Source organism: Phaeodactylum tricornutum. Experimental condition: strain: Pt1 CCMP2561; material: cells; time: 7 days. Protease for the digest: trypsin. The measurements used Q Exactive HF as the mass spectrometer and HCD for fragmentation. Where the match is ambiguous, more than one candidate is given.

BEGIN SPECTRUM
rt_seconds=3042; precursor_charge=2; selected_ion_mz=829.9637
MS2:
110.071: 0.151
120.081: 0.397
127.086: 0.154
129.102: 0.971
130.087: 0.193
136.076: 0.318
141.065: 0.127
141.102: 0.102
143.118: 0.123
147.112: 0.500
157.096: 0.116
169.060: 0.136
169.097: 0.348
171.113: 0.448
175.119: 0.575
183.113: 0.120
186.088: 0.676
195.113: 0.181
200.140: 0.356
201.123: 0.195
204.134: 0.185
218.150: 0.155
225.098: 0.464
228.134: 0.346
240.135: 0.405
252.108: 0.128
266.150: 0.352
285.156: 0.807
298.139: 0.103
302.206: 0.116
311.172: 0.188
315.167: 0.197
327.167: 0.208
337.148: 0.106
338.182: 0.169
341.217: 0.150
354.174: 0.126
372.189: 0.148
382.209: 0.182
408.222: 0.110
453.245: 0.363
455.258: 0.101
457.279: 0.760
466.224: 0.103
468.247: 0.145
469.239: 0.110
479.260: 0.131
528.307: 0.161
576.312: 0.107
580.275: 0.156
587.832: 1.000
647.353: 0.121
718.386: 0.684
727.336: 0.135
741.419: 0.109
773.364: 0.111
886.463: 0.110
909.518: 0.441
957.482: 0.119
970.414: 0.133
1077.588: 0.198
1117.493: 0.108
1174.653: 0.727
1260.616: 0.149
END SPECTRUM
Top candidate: GLNLSPPAPAAAAAPAAAK 95%; alternatively GLNSLPPAPAAAAAPAAAK 5%
The peaks leave doubt about the order of one residue pair.
Theoretical neutral mass: 1657.9152 Da | Mass error: -1.4 ppm | Matched intensity: 55% | Bond coverage: 10 of 18 | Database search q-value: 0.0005 | Protein: Translation elongation factor EF1B beta/delta subunit guanine nucleotide exchange domain-containing protein (PTTT1_LOCUS23195, A0A8J9X2J4) | Position in protein: 104-122 | Species: Phaeodactylum tricornutum | Order not shown by the fragments: G1-L2, L4-S5, P7-A8, P9-A10, P15-A17
Marked peaks (first sequence): 129.102 (y1-H2O), 130.087 (y1-NH3), 143.118 (a2), 147.112 (y1), 171.113 (b2), 200.140 (y2-H2O), 201.123 (y2-NH3), 218.150 (y2), 240.135 (int. APA), 266.150 (int. PPA), 285.156 (b3), 311.172 (int. APAA), 315.167 (int. NLS), 341.217 (int. LNL), 382.209 (int. PAAAA), 408.222 (int. PAPAA), 453.245 (int. PAAAAA), 455.258 (y11(2+)), 457.279 (y5), 468.247 (b5-NH3), 479.260 (int. PAPAAA), 528.307 (y6), 587.832 (y14(2+)), 741.419 (y9), 909.518 (y11), 1077.588 (y13), 1174.653 (y14)